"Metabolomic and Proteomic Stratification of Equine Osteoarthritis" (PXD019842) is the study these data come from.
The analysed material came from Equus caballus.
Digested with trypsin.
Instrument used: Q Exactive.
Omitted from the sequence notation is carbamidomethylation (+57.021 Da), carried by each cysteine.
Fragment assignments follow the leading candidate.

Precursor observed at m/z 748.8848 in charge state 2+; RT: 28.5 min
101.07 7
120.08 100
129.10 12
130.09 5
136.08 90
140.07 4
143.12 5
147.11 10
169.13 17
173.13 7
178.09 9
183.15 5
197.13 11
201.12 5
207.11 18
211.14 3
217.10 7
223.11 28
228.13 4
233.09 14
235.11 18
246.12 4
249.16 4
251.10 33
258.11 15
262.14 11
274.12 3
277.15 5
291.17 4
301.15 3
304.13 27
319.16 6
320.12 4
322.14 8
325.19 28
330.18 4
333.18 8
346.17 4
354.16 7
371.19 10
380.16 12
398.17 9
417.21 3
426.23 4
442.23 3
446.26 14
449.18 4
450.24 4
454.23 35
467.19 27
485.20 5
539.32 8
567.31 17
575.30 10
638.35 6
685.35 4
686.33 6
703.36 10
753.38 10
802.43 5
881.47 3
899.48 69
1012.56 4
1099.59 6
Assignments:
120.08  imm(F)
136.08  imm(Y)
899.48  y8
454.23  int(PVQE)
251.10  b2
223.11  a2
325.19  int(PVQ)
467.19  b4-H2O
304.13  int(SFS-H2O)
235.11  int(SF)
207.11  int(SF-CO)
169.13  int(PV-CO)
567.31  int(PVQEL)
258.11  int(QE)
446.26  y4
233.09  b2-H2O
380.16  b3-H2O
129.10  y1-H2O
197.13  int(PV)
262.14  y2
575.30  y5
371.19  int(QEL)
703.36  y6
147.11  y1
398.17  b3
333.18  y3
322.14  int(SFS)
101.07  imm(Q)
173.13  int(SI-CO)
217.10  int(SF-H2O)
638.35  int(PVQELA)
686.33  y6-NH3
1099.59  y10
183.15  int(IP-CO)
130.09  y1-NH3
485.20  b4
802.43  y7
201.12  int(SI)
450.24  y8^2
1012.56  y9
685.35  y6-H2O
228.13  int(VQ)
881.47  y8-H2O
211.14  int(IP)
442.23  int(QELA)
Peptide call: YSFSIPVQELADK
Match confidence: confident, 99%
Formula: C69H105N15O22; Calculated mass: 1495.7559 Da; Mass error: -0.5 ppm; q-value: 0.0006